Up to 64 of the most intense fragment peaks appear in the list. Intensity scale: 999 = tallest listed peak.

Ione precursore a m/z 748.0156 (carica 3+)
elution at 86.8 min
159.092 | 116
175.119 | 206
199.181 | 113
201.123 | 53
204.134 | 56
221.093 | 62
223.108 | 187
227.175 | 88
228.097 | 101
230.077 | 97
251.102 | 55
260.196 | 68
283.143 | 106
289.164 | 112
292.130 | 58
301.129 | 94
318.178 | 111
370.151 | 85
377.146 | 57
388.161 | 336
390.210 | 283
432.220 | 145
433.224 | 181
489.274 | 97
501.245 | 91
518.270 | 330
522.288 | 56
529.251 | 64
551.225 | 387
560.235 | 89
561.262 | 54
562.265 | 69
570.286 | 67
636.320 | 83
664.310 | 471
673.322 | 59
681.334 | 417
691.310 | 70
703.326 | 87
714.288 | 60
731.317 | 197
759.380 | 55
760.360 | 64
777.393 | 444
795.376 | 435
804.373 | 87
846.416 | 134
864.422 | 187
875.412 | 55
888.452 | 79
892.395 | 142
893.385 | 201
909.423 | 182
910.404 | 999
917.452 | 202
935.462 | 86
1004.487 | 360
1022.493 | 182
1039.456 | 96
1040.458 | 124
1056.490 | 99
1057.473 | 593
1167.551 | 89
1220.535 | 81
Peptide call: SYHYLLSASYFN[+0.9840]NYQTNR (55%); else SYHYLLSASYFNNYQTNR with an M+1 precursor (40%)
The 1 Da shift has two readings: isotope or deamidation.
Measured neutral mass: 2241.025 Da
Interpreted peaks (first sequence):
y7: 910.404
y8: 1057.473
b5: 664.310
b6: 777.393
y6: 795.376
y5: 681.334
b4: 551.225
b9-H2O: 1004.487
b3: 388.161
y4: 518.270
y3: 390.210
y1: 175.119
b8-H2O: 917.452
y7-NH3: 893.385
a2: 223.108
b7: 864.422
b9: 1022.493
y7-H2O: 892.395
y14++: 846.416
y8-H2O iso1: 1040.458
internal LL-CO: 199.181
y2: 289.164
internal N[+0.9840]N: 230.077
y8-H2O: 1039.456
internal YH: 301.129
y4-NH3: 501.245
b10-H2O: 1167.551
internal LL: 227.175
b8: 935.462
b3-H2O: 370.151
y9: 1220.535
internal YQ: 292.130
internal FN[+0.9840]N: 377.146
b6-H2O: 759.380
b2: 251.102
internal LS: 201.123

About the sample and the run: The material is from Bombyx mori. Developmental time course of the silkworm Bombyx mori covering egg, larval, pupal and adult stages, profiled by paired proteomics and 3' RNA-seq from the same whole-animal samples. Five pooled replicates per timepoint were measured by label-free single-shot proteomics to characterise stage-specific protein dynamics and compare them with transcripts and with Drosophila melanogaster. Sample details: material: whole animal; time: egg, freshly laid (white); stage: egg. Proteins were proteolysed with trypsin. The mass spectrometer used was Orbitrap Exploris 480, with HCD as the fragmentation method.